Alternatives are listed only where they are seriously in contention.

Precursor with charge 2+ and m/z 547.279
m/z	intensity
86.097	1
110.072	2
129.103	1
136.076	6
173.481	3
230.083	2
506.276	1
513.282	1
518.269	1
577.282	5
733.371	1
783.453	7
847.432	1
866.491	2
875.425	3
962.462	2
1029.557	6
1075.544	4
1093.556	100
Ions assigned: 783.453 -> y7+; 875.425 -> b7+; 962.462 -> b8+; 86.097 -> immonium L/I; 110.072 -> immonium H; 136.076 -> immonium Y
Matches:
#1 YM(+15.99)ASRLHSL (prob. 90%)
Mods: oxidation on M2
Formula: C47H76N14O14S
Intensity explained: 14%
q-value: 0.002
Organism: Homo sapiens
Measured neutral mass: 1092.543 Da

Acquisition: The material is from Homo sapiens. Recorded for this sample: run type: fraction series; strain: SK-N-MC expressing HLA-A*02:01; material: cells; health: Ewing sarcoma; treatment: untreated; extract: HLA class I peptides (bb7.2 immunoprecipitation); fraction: 8. Protease: none. The instrument in this experiment was Orbitrap Fusion.